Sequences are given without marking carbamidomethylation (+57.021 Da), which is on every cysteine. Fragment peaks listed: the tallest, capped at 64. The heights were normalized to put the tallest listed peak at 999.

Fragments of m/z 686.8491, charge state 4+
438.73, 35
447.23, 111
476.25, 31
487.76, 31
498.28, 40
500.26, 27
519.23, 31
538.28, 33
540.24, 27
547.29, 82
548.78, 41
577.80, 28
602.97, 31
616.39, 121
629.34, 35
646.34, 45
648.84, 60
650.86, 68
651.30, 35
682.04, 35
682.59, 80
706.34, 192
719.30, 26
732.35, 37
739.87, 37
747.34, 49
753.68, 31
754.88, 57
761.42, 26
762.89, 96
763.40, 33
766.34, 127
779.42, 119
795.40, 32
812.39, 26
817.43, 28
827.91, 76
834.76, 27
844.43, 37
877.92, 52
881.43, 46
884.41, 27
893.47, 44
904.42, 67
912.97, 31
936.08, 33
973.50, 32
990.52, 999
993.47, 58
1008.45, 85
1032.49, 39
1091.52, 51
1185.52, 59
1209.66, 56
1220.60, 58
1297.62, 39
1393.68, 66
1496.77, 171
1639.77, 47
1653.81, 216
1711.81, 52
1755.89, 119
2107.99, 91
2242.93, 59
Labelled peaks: y7-NH3^2+ at 438.73, y7^2+ at 447.23, b5 at 547.29, b10^2+ at 548.78, b6 at 646.34, b12^2+ at 648.84, precursor-NH3^4+ at 682.59, b13^2+ at 706.34, y6-H2O at 761.42, b14^2+ at 762.89, y6 at 779.42, b16^2+ at 877.92, y7 at 893.47, y8-NH3 at 973.50, y8 at 990.52, y10 at 1220.60, b13-H2O at 1393.68, b15 at 1653.81
What it could be: {"VKFDGVPHESISDLETPNYENILK": "probable"}
Molecular formula: C123H190N30O41
Calculated mass: 2743.3705 Da
Bonds covered: 10 of 23
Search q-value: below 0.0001
Measured neutral mass: 2743.367 Da
Residues the ladder does not order: V1-G5, P7-S10, I11-S12, Y19-K24

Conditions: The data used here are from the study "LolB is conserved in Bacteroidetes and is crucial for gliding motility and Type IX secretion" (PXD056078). Organism(s): Flavobacterium johnsoniae. The proteins underwent trypsin digestion. Tandem mass spectra were obtained on timsTOF Pro.